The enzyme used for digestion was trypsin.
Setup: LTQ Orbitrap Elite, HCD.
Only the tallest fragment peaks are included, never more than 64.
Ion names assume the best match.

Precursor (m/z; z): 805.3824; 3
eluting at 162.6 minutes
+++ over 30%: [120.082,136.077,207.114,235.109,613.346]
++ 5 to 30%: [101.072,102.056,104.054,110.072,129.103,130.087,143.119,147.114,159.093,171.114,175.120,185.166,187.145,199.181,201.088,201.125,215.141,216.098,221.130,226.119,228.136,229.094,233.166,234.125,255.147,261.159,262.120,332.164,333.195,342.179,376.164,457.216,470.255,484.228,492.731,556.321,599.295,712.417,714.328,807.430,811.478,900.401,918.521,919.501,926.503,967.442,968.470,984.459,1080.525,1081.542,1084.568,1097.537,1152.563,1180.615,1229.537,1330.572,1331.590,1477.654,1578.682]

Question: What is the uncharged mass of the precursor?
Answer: 2413.125 Da = 3 × (m/z − 1.00728).

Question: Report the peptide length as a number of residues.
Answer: The peptide is 19 residues long.

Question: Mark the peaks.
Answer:
* 147.114 = y1 +K
* 333.195 = y2 +W
* 470.255 = y3 +H
* 599.295 = y4 +E
* 714.328 = y5 +D
* 900.401 = y6 +W
* 1229.537 = y9 +NTN
* 1330.572 = y10 +T
* 1477.654 = y11 +F
* 1578.682 = y12 +T
* 235.109 = b2 +SF
* 129.103 = y1-H2O
* 130.087 = y1-NH3
* 207.114 = a2
* 342.179 = internal INN
* 376.164 = internal NNF
* 102.056 = imm. E
* 110.072 = imm. H
* 120.082 = imm. F
* 159.093 = imm. W

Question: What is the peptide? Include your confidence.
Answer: SFINNFLTFTNTNWDEHWK (99%)

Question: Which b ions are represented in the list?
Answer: b2.

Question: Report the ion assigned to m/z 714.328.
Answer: Peak at m/z 714.328, assigned y5: the last 5 residues (DEHWK), charge 1+.